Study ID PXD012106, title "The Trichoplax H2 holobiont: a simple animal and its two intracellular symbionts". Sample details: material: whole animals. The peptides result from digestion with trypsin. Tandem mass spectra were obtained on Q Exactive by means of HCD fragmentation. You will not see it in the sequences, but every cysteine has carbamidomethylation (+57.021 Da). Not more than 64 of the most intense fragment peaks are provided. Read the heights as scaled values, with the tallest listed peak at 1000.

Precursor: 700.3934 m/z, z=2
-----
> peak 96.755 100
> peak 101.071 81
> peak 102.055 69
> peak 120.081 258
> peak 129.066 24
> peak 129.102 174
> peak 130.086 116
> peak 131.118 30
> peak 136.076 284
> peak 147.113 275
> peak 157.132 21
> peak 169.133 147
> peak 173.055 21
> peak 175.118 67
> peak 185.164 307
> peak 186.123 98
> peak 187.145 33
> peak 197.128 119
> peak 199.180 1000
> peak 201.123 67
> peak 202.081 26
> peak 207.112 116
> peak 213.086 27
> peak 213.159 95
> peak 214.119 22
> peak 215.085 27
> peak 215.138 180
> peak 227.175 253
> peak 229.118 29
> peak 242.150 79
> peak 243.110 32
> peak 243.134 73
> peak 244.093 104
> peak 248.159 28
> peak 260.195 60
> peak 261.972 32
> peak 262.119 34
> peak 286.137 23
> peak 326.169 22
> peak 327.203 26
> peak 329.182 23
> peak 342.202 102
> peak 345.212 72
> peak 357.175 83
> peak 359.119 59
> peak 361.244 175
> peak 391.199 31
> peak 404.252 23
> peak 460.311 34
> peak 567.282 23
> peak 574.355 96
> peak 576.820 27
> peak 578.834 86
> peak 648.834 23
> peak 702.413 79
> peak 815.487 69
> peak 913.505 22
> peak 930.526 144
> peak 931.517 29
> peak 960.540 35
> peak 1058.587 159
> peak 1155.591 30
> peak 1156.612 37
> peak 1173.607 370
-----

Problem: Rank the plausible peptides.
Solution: LLDGADLQNVTIK (high)

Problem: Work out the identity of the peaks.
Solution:
- 101.071: imm. Q
- 129.066: int GA
- 129.102: y1-H2O
- 130.086: y1-NH3
- 147.113: y1
- 173.055: int DG
- 186.123: int NV-CO
- 187.145: int TI-CO
- 197.128: int TI-H2O
- 199.180: a2
- 201.123: int VT
- 214.119: int NV
- 215.138: int TI
- 227.175: b2
- 229.118: int LD
- 242.150: int LQ
- 243.110: int QN
- 244.093: int DGA
- 260.195: y2
- 286.137: int LDG
- 342.202: b3
- 357.175: int DLQ
- 359.119: int DGAD
- 361.244: y3
- 460.311: y4
- 567.282: b6-H2O
- 574.355: y5
- 702.413: y6
- 913.505: y8-NH3
- 930.526: y8
- 1058.587: y10
- 1155.591: y11-H2O
- 1173.607: y11

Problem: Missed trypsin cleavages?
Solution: There are none.